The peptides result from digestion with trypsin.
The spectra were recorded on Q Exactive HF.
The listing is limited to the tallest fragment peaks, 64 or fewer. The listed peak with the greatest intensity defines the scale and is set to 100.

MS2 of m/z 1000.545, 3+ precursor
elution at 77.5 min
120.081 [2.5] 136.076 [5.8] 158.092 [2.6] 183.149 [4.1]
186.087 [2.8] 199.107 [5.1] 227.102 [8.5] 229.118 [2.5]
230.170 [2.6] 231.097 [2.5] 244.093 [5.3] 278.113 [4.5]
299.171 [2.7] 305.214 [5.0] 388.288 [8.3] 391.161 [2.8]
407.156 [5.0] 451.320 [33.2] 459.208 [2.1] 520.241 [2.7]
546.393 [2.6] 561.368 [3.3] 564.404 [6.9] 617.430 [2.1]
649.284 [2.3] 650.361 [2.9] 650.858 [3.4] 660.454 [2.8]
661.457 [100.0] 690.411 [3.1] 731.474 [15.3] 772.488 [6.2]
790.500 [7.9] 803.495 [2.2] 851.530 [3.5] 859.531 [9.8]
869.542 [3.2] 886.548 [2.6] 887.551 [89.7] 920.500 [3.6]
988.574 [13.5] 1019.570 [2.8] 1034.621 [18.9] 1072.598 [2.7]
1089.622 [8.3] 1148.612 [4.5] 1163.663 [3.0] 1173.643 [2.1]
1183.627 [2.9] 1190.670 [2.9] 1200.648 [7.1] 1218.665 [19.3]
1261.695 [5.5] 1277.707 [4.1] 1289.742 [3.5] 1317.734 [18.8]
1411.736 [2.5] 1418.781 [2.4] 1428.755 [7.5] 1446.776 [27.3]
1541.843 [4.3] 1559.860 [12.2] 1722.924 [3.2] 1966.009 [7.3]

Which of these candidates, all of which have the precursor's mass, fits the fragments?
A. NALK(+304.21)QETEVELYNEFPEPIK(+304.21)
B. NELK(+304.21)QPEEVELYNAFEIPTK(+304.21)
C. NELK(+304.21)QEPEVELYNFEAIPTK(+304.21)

The answer is A. b and y ions matched: 20 for A, 2 for B and 2 for C.

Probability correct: 99%
Assigned peaks: y1 451.32, y2 564.40, y3 661.46, y4 790.50, y5 887.55, y6 1034.62, y7 1163.66, y8 1277.71, b2 186.09, b3 299.17, b4 731.47, b5 859.53, b6 988.57, b7 1089.62, b8 1218.67, b9 1317.73, b10 1446.78, b11 1559.86, b12 1722.92, b14 1966.01, y2-H2O 546.39, y4-H2O 772.49, y5-H2O 869.54, b7-NH3 1072.60, b8-H2O 1200.65, b9-H2O^2 650.36, b9-NH3^2 650.86, b10-H2O 1428.76, b11-H2O 1541.84, a2 158.09, a8 1190.67, a9 1289.74, a10 1418.78, internal-PE-CO 199.11, internal-PE 227.10, internal-EV 229.12, internal-ET 231.10, internal-NE 244.09, internal-YN 278.11, internal-NEF 391.16, internal-YNE 407.16, internal-ETEV 459.21, internal-ELYN 520.24, internal-K(+304.21)Q 561.37, internal-ALK(+304.21) 617.43, internal-K(+304.21)QE 690.41, internal-LK(+304.21)QE 803.50, imm. F 120.08, imm. Y 136.08, cleaved tag 305.21